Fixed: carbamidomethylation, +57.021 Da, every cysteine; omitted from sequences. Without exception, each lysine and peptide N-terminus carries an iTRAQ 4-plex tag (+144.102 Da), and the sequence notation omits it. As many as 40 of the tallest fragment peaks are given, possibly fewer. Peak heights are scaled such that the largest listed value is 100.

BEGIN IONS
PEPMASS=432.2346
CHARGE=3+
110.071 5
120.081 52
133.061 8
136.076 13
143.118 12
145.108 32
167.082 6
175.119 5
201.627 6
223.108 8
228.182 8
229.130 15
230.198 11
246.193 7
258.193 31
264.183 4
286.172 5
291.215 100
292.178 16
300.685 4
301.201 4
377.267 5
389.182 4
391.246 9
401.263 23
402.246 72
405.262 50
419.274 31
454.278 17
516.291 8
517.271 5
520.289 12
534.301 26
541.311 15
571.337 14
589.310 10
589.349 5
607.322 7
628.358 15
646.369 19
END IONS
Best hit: FVESFSYK
Estimated confidence: 0.99
Not ruled out: none close
Mods: only the fixed ones | Precursor error: -2.2 ppm | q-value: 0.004 | Protein match: Outer dynein arm-docking complex subunit 2 (Odad2, B2RY50) | Location: 37-44 | Protein's organism: Mus musculus | Precursor neutral mass: 1293.682 Da | Residues the ladder does not order: none
Fragment assignments:
291.215  y1
454.278  y2
541.311  y3
292.178  b1
391.246  b2
520.289  b3
607.322  b4
589.310  b4-18
264.183  a1
120.081  F immonium
136.076  Y immonium
145.108  cleaved tag

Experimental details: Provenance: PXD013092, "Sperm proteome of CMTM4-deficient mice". The sample analysed here came from Mus musculus. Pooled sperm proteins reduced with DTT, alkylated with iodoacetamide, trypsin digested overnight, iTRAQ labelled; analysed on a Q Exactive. Sample conditions: material: sperm; itraq mix: Cmtm4 knockout and wild type. The digesting enzyme was trypsin. What were the spectra measured on? Q Exactive.